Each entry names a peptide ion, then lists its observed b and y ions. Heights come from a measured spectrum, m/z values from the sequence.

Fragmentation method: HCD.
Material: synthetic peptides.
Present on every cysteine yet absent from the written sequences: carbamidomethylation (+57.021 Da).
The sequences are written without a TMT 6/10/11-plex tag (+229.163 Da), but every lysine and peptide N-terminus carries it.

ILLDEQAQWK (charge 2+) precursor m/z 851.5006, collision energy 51
343.254:999 [b1+]
376.276:230 [y1+]
456.338:450 [b2+]
562.355:100 [y2+]
569.422:110 [b3+]
684.449:380 [b4+]
690.414:20 [y3+]
761.451:10 [y4+]
813.492:80 [b5+]
941.551:30 [b6+]

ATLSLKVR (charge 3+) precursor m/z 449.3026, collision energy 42
175.119:999 [y1+]
274.187:110 [y2+]
301.207:320 [b1+]
372.768:40 [y4++]
402.255:679 [b2+]
416.284:70 [y5++]
472.826:110 [y6++]
515.339:440 [b3+]
523.350:360 [y7++]
536.860:460 [b6++]
586.394:190 [b7++]
602.371:549 [b4+]
631.445:40 [y3+]
715.455:150 [b5+]
744.529:60 [y4+]
831.561:120 [y5+]
1045.693:50 [y7+]

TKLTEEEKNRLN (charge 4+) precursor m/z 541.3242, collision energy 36
133.061:90 [y1+]
246.145:40 [y2+]
331.218:70 [b1+]
344.742:300 [b2++]
401.284:280 [b3++]
437.277:390 [y5++]
451.807:310 [b4++]
501.798:519 [y6++]
516.329:789 [b5++]
549.669:769 [b8+++]
566.320:559 [y7++]
580.850:689 [b6++]
587.684:569 [b9+++]
611.360:230 [y11+++]
630.841:140 [y8++]
639.717:70 [b10+++]
645.371:999 [b7++]
681.365:160 [y9++]
737.907:160 [y10++]

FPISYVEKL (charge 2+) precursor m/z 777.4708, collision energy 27
377.239:999 [b1+]
474.291:30 [b2+]
489.360:150 [y2+]
587.375:90 [b3+]
589.355:140 [y8++]
618.402:60 [y3+]
674.407:50 [b4+]
711.924:290 [b8++]
717.471:80 [y4+]
837.471:50 [b5+]
880.534:70 [y5+]
936.539:50 [b6+]
967.566:130 [y6+]
1065.582:100 [b7+]
1080.650:20 [y7+]
1177.703:959 [y8+]